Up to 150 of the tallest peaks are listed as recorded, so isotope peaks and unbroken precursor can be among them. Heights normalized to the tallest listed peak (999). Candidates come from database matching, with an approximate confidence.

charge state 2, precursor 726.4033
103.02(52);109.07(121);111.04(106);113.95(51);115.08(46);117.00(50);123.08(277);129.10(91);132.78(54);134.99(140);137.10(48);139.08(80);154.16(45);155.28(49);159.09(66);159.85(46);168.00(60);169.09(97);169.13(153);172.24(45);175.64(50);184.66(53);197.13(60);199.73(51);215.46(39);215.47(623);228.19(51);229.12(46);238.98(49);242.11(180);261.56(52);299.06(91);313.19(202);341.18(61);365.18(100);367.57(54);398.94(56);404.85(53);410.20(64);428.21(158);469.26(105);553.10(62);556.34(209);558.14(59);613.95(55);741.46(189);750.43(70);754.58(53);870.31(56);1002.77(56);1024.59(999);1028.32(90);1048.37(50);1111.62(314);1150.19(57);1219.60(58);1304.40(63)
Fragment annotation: 129.10 y(1)-H2O, 159.09 immonium W, 242.11 b(3), 313.19 a(4), 341.18 b(4), 410.20 b(5)-H2O, 428.21 b(5), 469.26 PWGK internal, 556.34 y(6), 741.46 y(8), 1024.59 y(10), 1111.62 y(11)
Proposed sequence: SGPVSPWGKPALGAK (prob. 0.90)
Theoretical neutral mass: 1450.7932 Da; Error: -0.8 ppm; Intensity explained: 42%; Cleavages seen: 5 of 14; Protein: Large ribosomal subunit protein uL2 (rplB, P73317); Residues: 244-258; Protein's organism: Synechocystis sp.; Observed mass: 1450.792 Da

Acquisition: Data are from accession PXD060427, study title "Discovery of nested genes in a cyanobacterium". The sample originates from Synechocystis sp. PCC 6803. The study combined ribosome profiling and deep proteomics to identify nested genes in the cyanobacterium Synechocystis sp. PCC 6803. FLAG-tagged proteins, including nested-gene products and their host-gene products, with sfGFP-FLAG as control, were expressed from a rhamnose-inducible plasmid and subjected to anti-FLAG co-immunoprecipitation in triplicate. High-density culture, rhamnose induction 24 h, bead lysis, DDM solubilisation, anti-FLAG M2 co-IP, FLAG peptide elution; Lys-C/trypsin digestion, StageTip cleanup; EASY-nLC 1200 C18 36 min gradient, Q Exactive HF DDA top7 HCD. Digested with trypsin. Acquisition instrument: Q Exactive HF. Fragments with a clear isotope pattern were recalculated as singly charged ions.